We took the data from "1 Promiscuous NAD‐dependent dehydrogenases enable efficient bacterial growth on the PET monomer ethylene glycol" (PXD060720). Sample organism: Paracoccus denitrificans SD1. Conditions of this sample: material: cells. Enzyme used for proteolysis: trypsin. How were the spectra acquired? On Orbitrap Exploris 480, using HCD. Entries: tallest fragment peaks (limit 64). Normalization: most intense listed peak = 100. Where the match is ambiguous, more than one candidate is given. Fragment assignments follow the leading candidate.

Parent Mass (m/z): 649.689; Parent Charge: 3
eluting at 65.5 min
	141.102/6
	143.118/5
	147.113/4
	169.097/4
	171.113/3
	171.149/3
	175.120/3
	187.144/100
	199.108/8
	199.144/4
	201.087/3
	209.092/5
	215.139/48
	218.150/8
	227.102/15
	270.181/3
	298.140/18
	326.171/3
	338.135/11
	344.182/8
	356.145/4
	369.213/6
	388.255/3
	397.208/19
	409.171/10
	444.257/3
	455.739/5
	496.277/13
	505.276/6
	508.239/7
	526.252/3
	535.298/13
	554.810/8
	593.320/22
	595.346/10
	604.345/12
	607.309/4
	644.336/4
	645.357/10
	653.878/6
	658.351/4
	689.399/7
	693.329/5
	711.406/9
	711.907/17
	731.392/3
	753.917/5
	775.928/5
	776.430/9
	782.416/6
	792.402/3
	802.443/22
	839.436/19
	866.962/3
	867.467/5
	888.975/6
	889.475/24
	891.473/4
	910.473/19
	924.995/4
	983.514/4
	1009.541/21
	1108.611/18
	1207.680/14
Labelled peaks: 147.11 y1, 218.15 y2, 388.26 y4, 645.36 y7, 782.42 y8, 910.47 y10, 455.74 y10 2+, 1009.54 y11, 505.28 y11 2+, 554.81 y12 2+, 1207.68 y13, 604.35 y13 2+, 653.88 y14 2+, 689.40 y15 2+, 753.92 y16 2+, 802.44 y17 2+, 535.30 y17 3+, 866.96 y18 2+, 215.14 b2, 344.18 b3, 326.17 b3-H2O, 187.14 a2, 143.12 internal-AV-CO, 171.11 internal-AV, 171.15 internal-VV-CO, 199.11 internal-EP-CO, 199.14 internal-VV, 201.09 internal-EA, 209.09 internal-EP-H2O, 227.10 internal-EP, 270.18 internal-AVV, 298.14 internal-PEA, 338.14 internal-EPE-H2O, 356.15 internal-EPE, 397.21 internal-PEAV, 496.28 internal-PEAVV, 595.35 internal-PEAVVV, 867.47 y18 2+ iso1
Assignment: TLEPEAVVVVAGHGAEAVAK
Conf.: 0.99
Alternative assignments: n/a
Modified residues: none; Calculated mass: 1946.0473 Da; Matched intensity: 69%; Bonds covered: 14 of 19; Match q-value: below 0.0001; From protein: Bifunctional protein GlmU (glmU, A1AZN6); Protein's organism: Paracoccus denitrificans; Stretches of unproven order: T1-L2, A11-G12, G14-E16, A17-V18